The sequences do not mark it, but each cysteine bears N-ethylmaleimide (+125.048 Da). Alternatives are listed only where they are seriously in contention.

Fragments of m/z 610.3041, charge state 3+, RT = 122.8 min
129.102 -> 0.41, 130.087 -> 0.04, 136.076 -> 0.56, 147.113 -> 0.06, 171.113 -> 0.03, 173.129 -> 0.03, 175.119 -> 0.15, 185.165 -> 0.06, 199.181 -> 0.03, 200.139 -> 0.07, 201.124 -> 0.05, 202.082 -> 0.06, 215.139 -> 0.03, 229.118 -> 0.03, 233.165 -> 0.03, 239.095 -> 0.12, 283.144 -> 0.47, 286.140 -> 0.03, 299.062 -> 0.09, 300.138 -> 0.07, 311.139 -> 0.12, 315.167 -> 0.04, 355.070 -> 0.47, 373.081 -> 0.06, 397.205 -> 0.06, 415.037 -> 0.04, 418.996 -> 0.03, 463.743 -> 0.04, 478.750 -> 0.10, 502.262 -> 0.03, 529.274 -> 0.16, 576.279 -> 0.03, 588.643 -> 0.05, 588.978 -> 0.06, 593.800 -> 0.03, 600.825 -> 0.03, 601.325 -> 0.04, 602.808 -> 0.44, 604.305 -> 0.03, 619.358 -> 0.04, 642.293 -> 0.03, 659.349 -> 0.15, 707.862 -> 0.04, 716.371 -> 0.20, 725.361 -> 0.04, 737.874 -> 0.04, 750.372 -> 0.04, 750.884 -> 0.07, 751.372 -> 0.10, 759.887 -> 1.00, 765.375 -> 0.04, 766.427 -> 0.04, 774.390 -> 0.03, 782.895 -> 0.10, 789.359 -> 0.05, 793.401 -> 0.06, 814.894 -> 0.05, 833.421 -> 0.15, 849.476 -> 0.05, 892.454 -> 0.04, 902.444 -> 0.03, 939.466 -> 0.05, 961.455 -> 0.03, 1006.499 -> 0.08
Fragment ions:
  175.12 y1
  502.26 y4
  478.75 y8(2+)
  529.27 y9(2+)
  602.81 y10(2+)
  659.35 y11(2+)
  716.37 y12(2+)
  759.89 y13(2+)
  833.42 y14(2+)
  311.14 b2
  939.47 y8-NH3
  593.80 y10-H2O(2+)
  707.86 y12-NH3(2+)
  750.88 y13-H2O(2+)
  751.37 y13-NH3(2+)
  283.14 a2
  604.31 precursor-H2O(3+)
  202.08 int. SN
  286.14 int. TPS
  315.17 int. SNL
  136.08 immonium Y
Assignment: YFSNLFTPSNRPTER (almost certain)
PTMs: none
Matched intensity: 58%
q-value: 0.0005
Organism: Drosophila melanogaster
Residues whose order the peaks leave open: P8-R11, P12-E14

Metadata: The sample derives from Drosophila melanogaster. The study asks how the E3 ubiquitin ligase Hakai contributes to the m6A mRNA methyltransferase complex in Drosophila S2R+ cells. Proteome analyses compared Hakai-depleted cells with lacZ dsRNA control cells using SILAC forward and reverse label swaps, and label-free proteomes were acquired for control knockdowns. Conditions of this sample: strain: S2R+; material: cells; genotype: control knockdown (lacZ dsRNA). Protein digestion was performed with trypsin. Acquisition details: instrument Q Exactive Plus, fragmentation HCD.